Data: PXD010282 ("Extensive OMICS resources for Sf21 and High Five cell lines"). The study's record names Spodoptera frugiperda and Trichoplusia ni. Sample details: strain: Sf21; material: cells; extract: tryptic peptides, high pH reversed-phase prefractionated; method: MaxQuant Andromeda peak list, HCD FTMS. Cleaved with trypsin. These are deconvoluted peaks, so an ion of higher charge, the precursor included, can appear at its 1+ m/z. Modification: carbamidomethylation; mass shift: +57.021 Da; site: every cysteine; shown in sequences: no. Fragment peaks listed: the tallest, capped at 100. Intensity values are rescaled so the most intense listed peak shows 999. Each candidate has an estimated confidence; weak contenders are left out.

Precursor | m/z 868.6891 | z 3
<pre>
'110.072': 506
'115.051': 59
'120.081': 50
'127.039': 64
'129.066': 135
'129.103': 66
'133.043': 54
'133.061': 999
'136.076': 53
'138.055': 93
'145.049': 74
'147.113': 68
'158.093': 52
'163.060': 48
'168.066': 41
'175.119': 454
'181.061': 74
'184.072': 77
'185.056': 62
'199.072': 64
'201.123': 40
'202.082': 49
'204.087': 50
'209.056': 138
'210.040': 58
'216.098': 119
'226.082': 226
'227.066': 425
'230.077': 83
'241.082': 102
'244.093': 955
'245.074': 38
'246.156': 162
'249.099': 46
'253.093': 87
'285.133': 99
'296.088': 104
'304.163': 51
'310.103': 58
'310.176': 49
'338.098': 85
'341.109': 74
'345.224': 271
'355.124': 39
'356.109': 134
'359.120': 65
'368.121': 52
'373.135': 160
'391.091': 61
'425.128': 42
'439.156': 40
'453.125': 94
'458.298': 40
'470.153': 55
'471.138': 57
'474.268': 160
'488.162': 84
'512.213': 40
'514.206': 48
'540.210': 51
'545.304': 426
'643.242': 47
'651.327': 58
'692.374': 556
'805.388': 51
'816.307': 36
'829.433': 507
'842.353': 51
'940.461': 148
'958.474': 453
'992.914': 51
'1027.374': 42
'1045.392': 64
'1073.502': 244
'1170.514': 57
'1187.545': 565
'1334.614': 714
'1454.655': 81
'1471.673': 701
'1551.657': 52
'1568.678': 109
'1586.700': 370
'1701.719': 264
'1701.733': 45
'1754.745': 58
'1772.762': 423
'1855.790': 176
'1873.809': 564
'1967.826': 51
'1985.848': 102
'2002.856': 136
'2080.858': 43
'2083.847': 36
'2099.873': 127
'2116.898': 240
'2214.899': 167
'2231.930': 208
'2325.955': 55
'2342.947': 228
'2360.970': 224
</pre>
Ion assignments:
ion	m/z
b2	244.093
y11	1334.614
y12	1471.673
y10	1187.545
y16	1873.809
y6	692.374
y7	829.433
immonium H	110.072
y1	175.119
y8	958.474
y5	545.304
b2-NH3	227.066
y15	1772.762
y13	1586.700
y3	345.224
y14	1701.719
y9	1073.502
y18	2116.898
y20-H2O	2342.947
b2-H2O	226.082
y20	2360.970
y19	2231.930
y16-H2O	1855.790
y19-NH3	2214.899
y2	246.156
b3	373.135
y4	474.268
y8-H2O	940.461
y17	2002.856
b3-NH3	356.109
y18-NH3	2099.873
a2	216.098
y13-H2O	1568.678
internal HF	285.133
internal DH	253.093
b4	488.162
internal DN	230.077
y12-NH3	1454.655
internal EDN-H2O	341.109
internal EDN	359.120
y15-H2O	1754.745
y10-NH3	1170.514
b4-NH3	471.138
b4-H2O	470.153
y1-NH3	158.093
internal DDH	368.121
immonium F	120.081
internal DN-CO	202.082
internal DHFN	514.206
internal ADDH	439.156
b3-H2O	355.124
Candidate peptides:
1) DQEDNETADDHFNDEHFAEVAR (prob. 98%)
Elemental formula: C107H150N32O45; Theoretical neutral mass: 2603.0433 Da; Precursor error: +0.8 ppm; Matched intensity: 76%; Cleavages seen: 20 of 21; Neutral mass: 2603.045 Da